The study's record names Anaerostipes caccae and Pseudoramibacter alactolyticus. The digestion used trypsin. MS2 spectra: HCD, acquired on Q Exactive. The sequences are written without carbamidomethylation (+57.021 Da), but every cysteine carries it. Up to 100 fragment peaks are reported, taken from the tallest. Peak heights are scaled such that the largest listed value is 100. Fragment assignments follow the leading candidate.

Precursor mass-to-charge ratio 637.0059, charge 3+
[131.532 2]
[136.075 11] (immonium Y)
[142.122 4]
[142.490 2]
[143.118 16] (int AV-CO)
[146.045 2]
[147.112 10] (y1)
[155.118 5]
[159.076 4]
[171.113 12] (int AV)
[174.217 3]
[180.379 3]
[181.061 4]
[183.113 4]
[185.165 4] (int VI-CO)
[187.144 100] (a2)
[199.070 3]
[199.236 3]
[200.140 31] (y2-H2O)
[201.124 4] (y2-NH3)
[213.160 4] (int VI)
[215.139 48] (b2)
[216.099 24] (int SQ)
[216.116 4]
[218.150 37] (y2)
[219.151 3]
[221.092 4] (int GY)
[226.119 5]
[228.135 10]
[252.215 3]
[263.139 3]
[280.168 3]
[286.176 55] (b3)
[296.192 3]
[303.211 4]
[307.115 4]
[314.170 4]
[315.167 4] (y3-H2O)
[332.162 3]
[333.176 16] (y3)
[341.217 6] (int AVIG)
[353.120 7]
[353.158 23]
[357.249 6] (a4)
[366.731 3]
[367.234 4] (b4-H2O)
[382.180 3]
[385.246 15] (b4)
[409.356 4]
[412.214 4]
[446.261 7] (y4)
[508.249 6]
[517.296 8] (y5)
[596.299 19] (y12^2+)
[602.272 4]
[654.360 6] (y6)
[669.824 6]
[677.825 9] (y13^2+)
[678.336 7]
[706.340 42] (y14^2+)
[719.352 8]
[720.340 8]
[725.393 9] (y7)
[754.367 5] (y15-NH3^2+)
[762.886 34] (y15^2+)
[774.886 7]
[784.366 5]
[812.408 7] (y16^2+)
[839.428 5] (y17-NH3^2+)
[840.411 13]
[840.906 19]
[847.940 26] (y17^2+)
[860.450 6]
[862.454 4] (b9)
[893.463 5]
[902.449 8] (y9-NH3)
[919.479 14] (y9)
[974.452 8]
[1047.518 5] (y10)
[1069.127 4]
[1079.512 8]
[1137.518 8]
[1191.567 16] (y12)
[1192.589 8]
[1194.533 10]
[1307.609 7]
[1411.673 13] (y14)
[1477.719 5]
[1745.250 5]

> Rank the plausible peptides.
TIAVIGYGSQGHAHALN[Deamidated]AK - 99%

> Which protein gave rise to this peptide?
Ketol-acid reductoisomerase (NADP(+)) (ilvC, B0MCX7, Anaerostipes caccae), residues 24 to 42.

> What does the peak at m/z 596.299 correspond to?
m/z 596.299 is due to y12^2+, that is, the last 12 residues (GSQGHAHALNAK), charge 2+.

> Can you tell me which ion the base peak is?
Ion a2 is the peak at m/z 187.144: the first 2 residues (TI), charge 1+, minus CO.